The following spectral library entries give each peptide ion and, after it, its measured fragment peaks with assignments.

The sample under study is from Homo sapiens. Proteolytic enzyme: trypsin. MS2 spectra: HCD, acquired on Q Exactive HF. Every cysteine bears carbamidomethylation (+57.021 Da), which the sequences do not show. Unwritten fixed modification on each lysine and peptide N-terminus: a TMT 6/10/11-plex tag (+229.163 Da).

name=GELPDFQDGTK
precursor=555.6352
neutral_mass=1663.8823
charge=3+
idx	m/z	Relative intensity	Annotation
1	110.072	28
2	120.081	999	imm F
3	136.076	26
4	159.113	31
5	165.102	58
6	173.150	29
7	175.119	23
8	181.061	23
9	183.113	24
10	185.092	44	PD-CO internal
11	186.113	38
12	186.153	24
13	208.657	46
14	213.087	181	PD internal
15	214.107	31
16	227.066	30
17	230.170	336	intact tag
18	230.176	34
19	244.093	27	QD internal
20	276.134	31	FQ internal
21	283.129	62
22	287.192	67	b(1)+
23	301.207	38
24	313.243	22
25	314.150	43
26	374.134	24
27	376.276	408	y(1)+
28	380.213	23	y(5)-H2O++
29	388.239	145	a(2)+
30	414.291	78
31	415.231	23
32	416.234	657	b(2)+
33	433.297	67
34	475.344	90
35	477.323	96	y(2)+
36	499.350	32
37	501.323	189	a(3)+
38	507.316	28
39	516.334	67	y(3)-H2O+
40	529.318	541	b(3)+
41	531.261	149
42	533.342	26
43	534.345	310	y(3)+
44	542.286	26
45	543.334	71
46	544.293	30
47	596.360	56
48	601.315	88
49	631.361	75	y(4)-H2O+
50	643.398	29
51	649.372	233	y(4)+
52	669.414	47
53	671.392	45
54	678.329	65
55	679.332	75
56	711.386	42
57	740.395	36
58	741.398	780	b(5)+
59	754.436	28
60	760.403	74	y(5)-NH3+
61	766.402	24
62	800.453	25
63	860.469	40	a(6)+
64	888.464	30	b(6)+
Posterior probability: 99%

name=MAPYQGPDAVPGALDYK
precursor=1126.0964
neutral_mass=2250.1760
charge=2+
idx	m/z	Relative intensity	Annotation
1	110.283	26
2	136.076	52	imm Y
3	141.102	28	AP-CO internal
4	155.081	61	GP internal
5	169.097	41	AP internal
6	173.150	78
7	175.156	29
8	176.160	43
9	186.153	58
10	188.160	63
11	213.087	56	PD internal
12	226.119	62	PGA internal
13	229.167	28
14	230.170	999	intact tag
15	233.128	123	PY-CO internal
16	261.123	75	PY internal
17	266.114	32
18	270.108	67	GPD internal
19	278.150	35
20	284.124	65	PDA internal
21	295.140	30
22	311.207	35
23	313.150	29
24	333.215	326	a(1)+
25	339.202	33	PGAL internal
26	341.146	60	GPDA internal
27	360.226	32
28	361.210	786	b(1)+
29	376.276	261	y(1)+
30	381.140	76
31	389.182	111	PYQ internal
32	404.253	261	a(2)+
33	408.224	30
34	412.219	35
35	432.248	719	b(2)+
36	452.178	81
37	454.229	98	PGALD internal
38	460.219	30	APYQ internal
39	485.311	27
40	529.301	82	b(3)+
41	539.339	819	y(2)+
42	654.366	153	y(3)+
43	658.283	32	PYQGPD internal
44	664.369	125	a(4)+
45	692.363	166	b(4)+
46	709.390	92
47	729.320	37
48	767.449	81	y(4)+
49	792.428	97	a(5)+
50	820.422	201	b(5)+
51	835.436	28
52	838.443	44
53	838.487	42	y(5)+
54	877.444	84	b(6)+
55	895.508	49	y(6)+
56	974.551	44	y(7)-H2O+
57	992.561	683	y(7)+
58	1089.523	212	b(8)+
59	1091.628	35	y(8)+
60	1132.566	33	a(9)+
61	1160.561	111	b(9)+
62	1162.667	45	y(9)+
63	1231.633	27	a(10)+
64	1259.628	43	b(10)+
Posterior probability: 99%